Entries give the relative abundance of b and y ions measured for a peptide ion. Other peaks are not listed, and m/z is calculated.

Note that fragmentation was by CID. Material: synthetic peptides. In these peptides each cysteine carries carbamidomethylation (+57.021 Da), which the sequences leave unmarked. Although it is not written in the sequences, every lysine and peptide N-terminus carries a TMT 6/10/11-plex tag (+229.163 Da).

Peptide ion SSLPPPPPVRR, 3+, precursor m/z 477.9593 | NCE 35
175.119 [5.0%] "y1+"
264.174 [1.0%] "y4++"
312.701 [7.0%] "y5++"
361.227 [20.0%] "y6++"
404.234 [19.0%] "b2+"
409.753 [16.0%] "y7++"
458.280 [20.0%] "y8++"
517.318 [100.0%] "b3+"
527.341 [19.0%] "y4+"
558.338 [2.0%] "y10++"
614.371 [6.0%] "b4+"
624.394 [49.0%] "y5+"
629.379 [10.0%] "b10++"
711.424 [1.0%] "b5+"
721.447 [25.0%] "y6+"
818.500 [5.0%] "y7+"

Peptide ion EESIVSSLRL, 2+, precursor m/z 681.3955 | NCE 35
359.213 [20.0%] "b1+"
394.255 [10.0%] "y7++"
488.255 [25.0%] "b2+"
575.287 [30.0%] "b3+"
615.848 [100.0%] "b9++"
674.420 [10.0%] "y6+"
688.371 [30.0%] "b4+"
787.440 [40.0%] "b5+"
874.472 [50.0%] "b6+"
961.504 [10.0%] "b7+"
1003.578 [25.0%] "y9+"

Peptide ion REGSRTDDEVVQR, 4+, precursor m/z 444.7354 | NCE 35
175.119 [4.0%] "y1+"
193.639 [2.0%] "b1++"
258.161 [2.0%] "b2++"
272.494 [2.0%] "b5+++"
286.671 [1.0%] "b3++"
303.178 [5.0%] "y2+"
306.177 [2.0%] "b6+++"
330.187 [4.0%] "b4++"
344.519 [91.0%] "b7+++"
373.196 [1.0%] "y6++"
382.862 [100.0%] "b8+++"
386.271 [1.0%] "b1+"
402.246 [19.0%] "y3+"
408.238 [2.0%] "b5++"
421.209 [2.0%] "y11+++"
425.876 [28.0%] "b9+++"
430.709 [1.0%] "y7++"
458.762 [9.0%] "b6++"
491.921 [10.0%] "b11+++"
501.314 [11.0%] "y4+"
516.275 [3.0%] "b7++"
534.608 [10.0%] "b12+++"
559.283 [1.0%] "y9++"
572.335 [1.0%] "b3+"
573.789 [6.0%] "b8++"
630.357 [34.0%] "y5+"
631.310 [13.0%] "y11++"
638.310 [5.0%] "b9++"
687.844 [8.0%] "b10++"
695.831 [2.0%] "y12++"
737.378 [4.0%] "b11++"
745.384 [18.0%] "y6+"

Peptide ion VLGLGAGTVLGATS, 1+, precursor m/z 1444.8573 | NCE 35
442.323 [8.0%] "b2+"
499.344 [18.0%] "b3+"
612.428 [30.0%] "b4+"
669.450 [30.0%] "b5+"
740.487 [36.0%] "b6+"
797.508 [28.0%] "b7+"
833.436 [2.0%] "y10+"
898.556 [61.0%] "b8+"
997.624 [69.0%] "b9+"
1003.542 [3.0%] "y12+"
1110.708 [100.0%] "b10+"
1116.626 [4.0%] "y13+"
1167.730 [62.0%] "b11+"
1238.767 [85.0%] "b12+"
1339.815 [60.0%] "b13+"

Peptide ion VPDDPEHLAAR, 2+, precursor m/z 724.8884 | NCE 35
329.239 [25.5%] "b1+"
510.253 [2.0%] "b7++"
541.318 [27.4%] "b3+"
560.773 [5.9%] "y10++"
567.336 [13.7%] "y5+"
602.314 [3.9%] "b9++"
637.833 [2.0%] "b10++"
656.345 [90.2%] "b4+"
696.379 [3.9%] "y6+"
793.432 [100.0%] "y7+"
882.441 [5.9%] "b6+"
908.458 [23.5%] "y8+"
1120.538 [47.1%] "y10+"
1274.658 [3.9%] "b10+"

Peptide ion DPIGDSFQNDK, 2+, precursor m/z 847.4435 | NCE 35
345.197 [58.0%] "b1+"
376.276 [51.0%] "y1+"
442.250 [5.0%] "b2+"
491.303 [4.0%] "y2+"
555.334 [9.0%] "b3+"
605.346 [11.0%] "y3+"
612.355 [6.0%] "b4+"
626.822 [1.0%] "y9++"
675.349 [17.0%] "y10++"
727.382 [100.0%] "b5+"
733.404 [9.0%] "y4+"
814.414 [9.0%] "b6+"
880.473 [7.0%] "y5+"
961.483 [5.0%] "b7+"
967.505 [92.0%] "y6+"
1082.532 [6.0%] "y7+"
1089.541 [6.0%] "b8+"
1139.553 [24.0%] "y8+"
1203.584 [4.0%] "b9+"
1252.637 [2.0%] "y9+"
1318.611 [44.0%] "b10+"
1349.690 [72.0%] "y10+"

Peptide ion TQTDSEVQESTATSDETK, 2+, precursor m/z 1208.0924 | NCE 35
376.276 [9.0%] "y1+"
459.276 [7.0%] "b2+"
477.323 [22.0%] "y2+"
560.324 [8.0%] "b3+"
606.366 [57.0%] "y3+"
675.351 [100.0%] "b4+"
721.393 [11.0%] "y4+"
762.383 [11.0%] "b5+"
808.425 [23.0%] "y5+"
891.426 [55.0%] "b6+"
909.473 [34.0%] "y6+"
980.510 [27.0%] "y7+"
990.494 [45.0%] "b7+"
1081.557 [20.0%] "y8+"
1118.553 [36.0%] "b8+"
1168.589 [54.0%] "y9+"
1247.595 [36.0%] "b9+"
1297.632 [27.0%] "y10+"
1334.627 [15.0%] "b10+"
1425.691 [23.0%] "y11+"
1435.675 [7.0%] "b11+"
1506.712 [16.0%] "b12+"
1524.759 [26.0%] "y12+"
1607.760 [10.0%] "b13+"
1653.802 [6.0%] "y13+"
1694.792 [3.0%] "b14+"
1740.834 [61.0%] "y14+"
1809.819 [37.0%] "b15+"
1855.861 [5.0%] "y15+"
1938.861 [8.0%] "b16+"
1956.908 [7.0%] "y16+"